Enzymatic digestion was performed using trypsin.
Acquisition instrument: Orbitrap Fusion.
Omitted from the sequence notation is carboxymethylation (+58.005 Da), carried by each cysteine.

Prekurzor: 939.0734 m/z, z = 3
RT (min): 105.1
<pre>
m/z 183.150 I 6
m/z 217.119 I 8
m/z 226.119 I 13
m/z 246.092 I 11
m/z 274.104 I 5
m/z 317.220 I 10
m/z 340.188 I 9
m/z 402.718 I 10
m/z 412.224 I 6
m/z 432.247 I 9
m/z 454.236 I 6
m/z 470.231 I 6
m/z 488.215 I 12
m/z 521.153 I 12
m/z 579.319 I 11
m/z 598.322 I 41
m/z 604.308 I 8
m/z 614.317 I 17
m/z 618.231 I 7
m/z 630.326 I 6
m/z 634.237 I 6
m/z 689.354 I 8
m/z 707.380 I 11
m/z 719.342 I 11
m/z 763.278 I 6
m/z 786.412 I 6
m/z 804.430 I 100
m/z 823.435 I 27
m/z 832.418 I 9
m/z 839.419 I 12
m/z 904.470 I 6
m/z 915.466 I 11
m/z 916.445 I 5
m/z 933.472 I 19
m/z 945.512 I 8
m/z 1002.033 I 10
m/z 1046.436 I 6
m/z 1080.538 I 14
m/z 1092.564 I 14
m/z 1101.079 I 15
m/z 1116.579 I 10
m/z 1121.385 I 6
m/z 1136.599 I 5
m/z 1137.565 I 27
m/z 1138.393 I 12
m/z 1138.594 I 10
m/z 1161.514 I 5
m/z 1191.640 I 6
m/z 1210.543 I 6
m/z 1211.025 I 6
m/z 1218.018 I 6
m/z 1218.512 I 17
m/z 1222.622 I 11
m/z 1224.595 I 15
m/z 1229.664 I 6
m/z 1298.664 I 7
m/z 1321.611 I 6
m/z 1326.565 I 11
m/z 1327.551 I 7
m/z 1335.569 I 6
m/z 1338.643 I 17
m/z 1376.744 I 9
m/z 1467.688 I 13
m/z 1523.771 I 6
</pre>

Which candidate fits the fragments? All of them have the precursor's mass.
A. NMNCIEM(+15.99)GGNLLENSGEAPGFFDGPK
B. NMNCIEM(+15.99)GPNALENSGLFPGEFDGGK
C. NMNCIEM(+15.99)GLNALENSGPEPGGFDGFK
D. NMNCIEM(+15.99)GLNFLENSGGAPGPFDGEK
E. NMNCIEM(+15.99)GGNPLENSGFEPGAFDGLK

It is E, NMNCIEM(+15.99)GGNPLENSGFEPGAFDGLK.

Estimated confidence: 99%
Identified fragments: [(804.43, "y8"), (1137.57, "y11"), (933.47, "y9"), (1338.64, "y13"), (1224.60, "y12"), (1080.54, "y10"), (226.12, "internal PGA"), (1467.69, "y14"), (521.15, "b4"), (839.42, "y16++"), (1138.39, "b10"), (488.22, "internal PGAFD"), (915.47, "y9-H2O"), (246.09, "b2"), (579.32, "y5"), (707.38, "y7"), (402.72, "y8++"), (317.22, "y3"), (340.19, "internal PLE"), (432.25, "y4"), (454.24, "internal NPLE"), (1321.61, "y13-NH3"), (786.41, "y8-H2O"), (1121.39, "b10-NH3"), (763.28, "b6"), (634.24, "b5"), (916.45, "y9-NH3")]